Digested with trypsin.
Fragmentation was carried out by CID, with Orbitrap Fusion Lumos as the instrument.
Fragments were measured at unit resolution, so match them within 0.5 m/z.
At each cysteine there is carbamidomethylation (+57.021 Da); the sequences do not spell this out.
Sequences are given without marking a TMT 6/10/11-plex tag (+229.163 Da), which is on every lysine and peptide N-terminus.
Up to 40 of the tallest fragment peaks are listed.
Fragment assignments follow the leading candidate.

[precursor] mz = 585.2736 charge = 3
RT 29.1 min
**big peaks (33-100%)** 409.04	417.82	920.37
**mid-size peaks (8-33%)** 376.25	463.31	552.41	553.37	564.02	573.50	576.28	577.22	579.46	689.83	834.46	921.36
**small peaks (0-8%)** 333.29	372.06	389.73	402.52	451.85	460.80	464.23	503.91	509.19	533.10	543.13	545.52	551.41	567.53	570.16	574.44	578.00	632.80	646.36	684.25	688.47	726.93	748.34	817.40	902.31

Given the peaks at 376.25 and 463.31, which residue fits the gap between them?
Taking the difference yields 87.06, in agreement with serine (S), residue mass 87.03.

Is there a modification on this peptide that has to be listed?
No, there is none to report.

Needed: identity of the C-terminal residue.
That is lysine (K).

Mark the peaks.
376.25 y(1); 417.82 y(5)^2; 460.80 b(6)^2; 463.31 y(2); 464.23 y(2) isotope; 503.91 y(7)^2; 509.19 b(7)^2; 579.46 p-H2O^3; 646.36 b(9)^2; 689.83 b(10)^2; 748.34 b(4); 817.40 y(5)-NH3; 834.46 y(5); 920.37 b(6); 921.36 b(6) isotope

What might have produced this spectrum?
CPTCGDPCNSK, 99%

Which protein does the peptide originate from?
Integrin beta-6 (ITGB6, P18564), residues 617 to 627.